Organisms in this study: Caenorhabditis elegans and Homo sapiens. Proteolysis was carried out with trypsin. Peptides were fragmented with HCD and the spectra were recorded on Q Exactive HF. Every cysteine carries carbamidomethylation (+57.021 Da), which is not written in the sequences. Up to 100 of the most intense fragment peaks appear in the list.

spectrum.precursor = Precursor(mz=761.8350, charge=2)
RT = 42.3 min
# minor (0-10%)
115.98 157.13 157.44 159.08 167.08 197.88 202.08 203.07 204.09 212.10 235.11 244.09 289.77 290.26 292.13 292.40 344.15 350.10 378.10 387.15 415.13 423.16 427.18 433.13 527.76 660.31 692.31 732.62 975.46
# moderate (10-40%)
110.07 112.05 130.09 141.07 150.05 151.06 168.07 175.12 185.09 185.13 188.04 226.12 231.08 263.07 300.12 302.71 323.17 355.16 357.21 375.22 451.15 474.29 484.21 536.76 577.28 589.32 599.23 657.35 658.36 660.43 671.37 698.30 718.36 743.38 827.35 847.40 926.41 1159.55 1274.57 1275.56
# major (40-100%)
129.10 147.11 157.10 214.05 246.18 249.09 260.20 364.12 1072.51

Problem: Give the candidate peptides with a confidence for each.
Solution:
- TM(ox)DSPQEEDVEVK - 0.99

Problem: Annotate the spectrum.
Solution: y1-18 (129.10), y1-17 (130.09), y1 (147.11), b2-64 (185.09), internal DS (203.07), internal PQ (226.12), b2-18 (231.08), y2 (246.18), b2 (249.09), internal M(ox)D (263.07), b3-64 (300.12), internal M(ox)DS (350.10), internal PQE (355.16), y3-18 (357.21), b3 (364.12), y3 (375.22), b4-64 (387.15), a4 (423.16), b4-18 (433.13), b4 (451.15), y4 (474.29), b5-64 (484.21), y9-18^2 (527.76), y9^2 (536.76), y5 (589.32), internal PQEED (599.23), internal PQEEDV (698.30), y6 (718.36), y7 (847.40), y8 (975.46), y9 (1072.51), y10 (1159.55), y11 (1274.57)

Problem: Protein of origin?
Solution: Putative choline-phosphate cytidylyltransferase (pcyt-1, P49583, Caenorhabditis elegans), residues 15 to 27.

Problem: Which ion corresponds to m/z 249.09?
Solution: Ion: b2. m/z: 249.09. Corresponds to the first 2 residues (TM), charge 1+.